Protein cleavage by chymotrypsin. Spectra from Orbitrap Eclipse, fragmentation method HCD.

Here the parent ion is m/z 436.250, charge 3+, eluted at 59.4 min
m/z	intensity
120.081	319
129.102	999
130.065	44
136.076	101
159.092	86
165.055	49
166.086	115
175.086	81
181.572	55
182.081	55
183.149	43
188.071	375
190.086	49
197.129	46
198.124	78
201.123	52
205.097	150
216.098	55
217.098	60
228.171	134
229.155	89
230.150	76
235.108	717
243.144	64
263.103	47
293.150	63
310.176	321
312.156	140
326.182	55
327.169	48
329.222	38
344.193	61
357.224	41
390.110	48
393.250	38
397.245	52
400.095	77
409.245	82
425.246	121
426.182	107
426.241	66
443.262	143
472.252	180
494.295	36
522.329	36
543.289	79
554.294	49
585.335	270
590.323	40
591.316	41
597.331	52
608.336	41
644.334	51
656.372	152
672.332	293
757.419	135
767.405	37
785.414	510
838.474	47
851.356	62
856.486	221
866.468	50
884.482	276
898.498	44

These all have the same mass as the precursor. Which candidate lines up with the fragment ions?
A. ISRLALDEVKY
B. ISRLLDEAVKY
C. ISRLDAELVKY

Answer: C
The counts of b and y ions that match are 7 for A, 7 for B and 11 for C.

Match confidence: near certain
Assignments:
| m/z | ion |
|---|---|
| 136.076 | imm Y |
| 182.081 | y1 |
| 201.123 | b2 |
| 293.150 | y2-NH3 |
| 310.176 | y2 |
| 357.224 | b3 |
| 409.245 | y3 |
| 472.252 | internal-SRLD |
| 522.329 | y4 |
| 585.335 | b5 |
| 597.331 | y10^2 |
| 656.372 | b6 |
| 757.419 | a7 |
| 767.405 | b7-H2O |
| 785.414 | b7 |
| 898.498 | b8 |